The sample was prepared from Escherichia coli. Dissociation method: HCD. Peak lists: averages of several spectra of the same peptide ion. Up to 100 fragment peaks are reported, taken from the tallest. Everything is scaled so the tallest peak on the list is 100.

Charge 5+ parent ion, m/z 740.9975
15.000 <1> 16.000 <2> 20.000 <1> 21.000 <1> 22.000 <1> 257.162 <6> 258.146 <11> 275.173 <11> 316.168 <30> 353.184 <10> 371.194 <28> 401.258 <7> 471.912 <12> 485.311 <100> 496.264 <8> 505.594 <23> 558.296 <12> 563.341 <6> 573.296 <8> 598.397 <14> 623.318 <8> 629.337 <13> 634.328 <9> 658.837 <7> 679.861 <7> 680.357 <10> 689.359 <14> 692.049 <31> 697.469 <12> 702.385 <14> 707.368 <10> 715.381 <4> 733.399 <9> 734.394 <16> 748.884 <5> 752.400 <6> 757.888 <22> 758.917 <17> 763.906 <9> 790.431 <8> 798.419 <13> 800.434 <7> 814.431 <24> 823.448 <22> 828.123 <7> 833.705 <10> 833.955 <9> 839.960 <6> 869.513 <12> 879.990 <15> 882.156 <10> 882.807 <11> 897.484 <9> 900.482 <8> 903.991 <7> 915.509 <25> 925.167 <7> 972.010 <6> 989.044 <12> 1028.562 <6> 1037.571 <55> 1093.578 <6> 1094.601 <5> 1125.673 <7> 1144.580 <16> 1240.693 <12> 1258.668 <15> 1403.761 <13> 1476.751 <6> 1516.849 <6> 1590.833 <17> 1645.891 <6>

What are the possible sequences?
#1 TPATPDQAEKQPLHIPFAIELYDNEGKVIPLQK (confidence 0.99)

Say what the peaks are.
257.162: y2-H2O, 258.146: y2-NH3, 275.173: y2, 316.168: internal PFA, 353.184: b4-H2O, 371.194: b4, 485.311: y4, 505.594: b14^3+, 558.296: internal PFAIE, 563.341: y10^2+, 598.397: y5, 680.357: b13-H2O^2+, 689.359: b13^2+, 692.049: y18^3+, 697.469: y6, 702.385: y12^2+, 748.884: b14-H2O^2+, 757.888: b14^2+, 814.431: b15^2+, 823.448: y14^2+, 879.990: y15^2+, 915.509: y16^2+, 972.010: b18^2+, 989.044: y17^2+, 1028.562: b19^2+, 1037.571: y18^2+, 1125.673: y10, 1240.693: y11, 1403.761: y12, 1516.849: y13, 1645.891: y14

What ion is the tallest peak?
m/z 485.311 is y4: the last 4 residues (PLQK), charge 1+.

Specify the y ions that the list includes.
y2, y4, y5, y6, y10, y11, y12, y13, y14, y15, y16, y17 and y18.